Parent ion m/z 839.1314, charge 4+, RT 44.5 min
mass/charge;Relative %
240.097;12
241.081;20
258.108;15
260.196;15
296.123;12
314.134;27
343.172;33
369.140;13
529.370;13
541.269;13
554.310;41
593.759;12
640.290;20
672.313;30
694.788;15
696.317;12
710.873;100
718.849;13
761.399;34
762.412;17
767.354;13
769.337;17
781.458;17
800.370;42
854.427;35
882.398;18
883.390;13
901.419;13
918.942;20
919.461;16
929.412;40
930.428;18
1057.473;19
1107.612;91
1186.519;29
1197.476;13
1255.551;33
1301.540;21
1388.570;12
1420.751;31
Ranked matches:
* GERPTMQEQEDSEEGETPTDPSAAHDGIVIK (very strong, 99%)
Modifications: none
Chemical formula: C137H217N39O57S
Theoretical neutral mass: 3352.5001 Da
Share of listed intensity explained: 76%
Backbone bonds with an ion: 17 of 30
Protein match: Zinc finger protein 777 (ZNF777, Q9ULD5)
Protein positions: 340-370
Organism: Homo sapiens
Neutral mass: 3352.496 Da
Interpreted peaks: int QE-H2O (240.097) | int QE (258.108) | y2 (260.196) | int PTD-H2O (296.123) | int PTD (314.134) | b3 (343.172) | y5 (529.370) | b5 (541.269) | y11++ (554.310) | b10++ (593.759) | b6 (672.313) | b12++ (694.788) | y14++ (710.873) | y15++ (761.399) | y7 (781.458) | b7 (800.370) | y17++ (854.427) | a8 (901.419) | y18++ (918.942) | b8 (929.412) | b9 (1057.473) | y11 (1107.612) | b10 (1186.519) | b11 (1301.540) | b12 (1388.570) | y14 (1420.751)

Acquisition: Sample: Homo sapiens. Sample details: strain: K562; treatment: none (nuclear proteome); extract: nuclear extract, FASP digest; method: label-free, SAX fractionation; fraction: SAX pH 3. Digestion was done with trypsin. Peptides were fragmented with HCD.